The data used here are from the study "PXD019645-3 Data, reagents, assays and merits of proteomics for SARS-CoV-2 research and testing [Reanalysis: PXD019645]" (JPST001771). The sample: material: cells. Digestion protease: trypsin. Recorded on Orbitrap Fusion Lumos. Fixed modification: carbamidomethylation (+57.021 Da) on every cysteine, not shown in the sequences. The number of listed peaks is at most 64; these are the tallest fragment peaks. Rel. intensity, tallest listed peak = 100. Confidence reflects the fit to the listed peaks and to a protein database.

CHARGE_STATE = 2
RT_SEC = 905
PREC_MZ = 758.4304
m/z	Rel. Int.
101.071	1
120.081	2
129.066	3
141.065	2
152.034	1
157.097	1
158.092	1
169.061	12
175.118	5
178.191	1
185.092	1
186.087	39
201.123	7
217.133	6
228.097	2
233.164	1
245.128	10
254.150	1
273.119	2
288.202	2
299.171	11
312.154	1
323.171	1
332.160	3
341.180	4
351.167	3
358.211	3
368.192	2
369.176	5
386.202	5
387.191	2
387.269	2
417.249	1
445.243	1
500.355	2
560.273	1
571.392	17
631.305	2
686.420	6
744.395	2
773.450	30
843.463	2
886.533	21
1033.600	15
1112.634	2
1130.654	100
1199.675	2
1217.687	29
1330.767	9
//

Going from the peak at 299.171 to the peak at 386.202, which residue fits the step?
The gap equals 87.031 and corresponds to serine (S), which has a residue mass of 87.032.

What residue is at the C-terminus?
Arginine, symbol R.

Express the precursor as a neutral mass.
From (m/z − 1.00728) × 2 we get 1514.846 Da.

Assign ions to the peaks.
y1 +R 175.12; y2 +L 288.20; y3 +V 387.27; y4 +L 500.36; y5 +A 571.39; y6 +D 686.42; y7 +S 773.45; y8 +I 886.53; y9 +F 1033.60; y10 +P 1130.65; y11 +S 1217.69; y12 +L 1330.77; b2 +GQ 186.09; b3 +L 299.17; b4 +S 386.20; y10-H2O 1112.63; y11-H2O 1199.68; b2-NH3 169.06; b4-H2O 368.19; b4-NH3 369.18; a2 158.09; SP-CO internal 157.10; SP internal 185.09; LS internal 201.12; PF-CO internal 217.13; PF internal 245.13; SPF internal 332.16; PFI internal 358.21; LSPF internal 445.24; PFISD internal 560.27; PFISDA internal 631.31; immonium Q 101.07; immonium F 120.08

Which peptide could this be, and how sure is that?
GQLSPFISDALVLR
Confidence: 99%